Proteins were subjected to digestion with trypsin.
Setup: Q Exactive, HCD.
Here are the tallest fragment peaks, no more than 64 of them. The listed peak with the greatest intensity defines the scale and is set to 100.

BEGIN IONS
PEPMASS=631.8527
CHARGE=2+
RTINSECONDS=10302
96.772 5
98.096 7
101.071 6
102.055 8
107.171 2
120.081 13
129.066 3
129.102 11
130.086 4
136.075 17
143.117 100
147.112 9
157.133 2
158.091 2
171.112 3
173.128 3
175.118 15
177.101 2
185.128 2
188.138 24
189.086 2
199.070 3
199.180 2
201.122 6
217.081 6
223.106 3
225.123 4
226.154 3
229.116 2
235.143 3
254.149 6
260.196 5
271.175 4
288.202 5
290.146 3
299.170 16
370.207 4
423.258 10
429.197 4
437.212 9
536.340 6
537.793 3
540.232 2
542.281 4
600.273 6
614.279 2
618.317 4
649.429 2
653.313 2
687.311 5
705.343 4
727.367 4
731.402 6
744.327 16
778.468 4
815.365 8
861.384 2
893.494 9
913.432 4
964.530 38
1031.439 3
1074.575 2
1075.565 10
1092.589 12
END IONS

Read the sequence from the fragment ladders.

For the precursor at m/z 631.8527 in charge state 2+, the neutral mass is 1261.691 Da.

Reading from the C-terminal end, the y series starts at water plus a proton (19.018):
y1 147.112: +128.094 = K
y2 260.196: +113.084 = L/I
y3 423.258: +163.062 = Y
y4 536.340: +113.082 = L/I
y5 649.429: +113.089 = L/I
y6 778.468: +129.039 = E
y7 893.494: +115.026 = D
y8 964.530: +71.036 = A
y9 1092.589: +128.059 = Q
Gap from the last y ion to MH+: 170.11 = L/I with the terminal +57.02

Series: b; read from: N-terminus; start: a proton (1.007):
b1 171.112: +170.105 = L/I with the terminal +57.02
b2 299.170: +128.058 = Q
b3 370.207: +71.037 = A
b5 614.279: +244.072 = a gap that could be D + E, or M(+15.99) + P

Peptide: (+57.02)-IQADEILYLK | calculated mass: 1261.692 Da. The ladders do not distinguish L from I.

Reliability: probable, 85%
Explained peaks:
imm. Q	101.071
imm. E	102.055
y1-H2O	129.102
y1-NH3	130.086
imm. Y	136.075
a1	143.117
y1	147.112
b1	171.112
y2	260.196
a2	271.175
b2	299.170
b3	370.207
y3	423.258
internal-ADEI	429.197
y4	536.340
y9-H2O²⁺	537.793
b5	614.279
y5	649.429
y6	778.468
y7	893.494
y8	964.530
y9-H2O	1074.575
y9-NH3	1075.565
y9	1092.589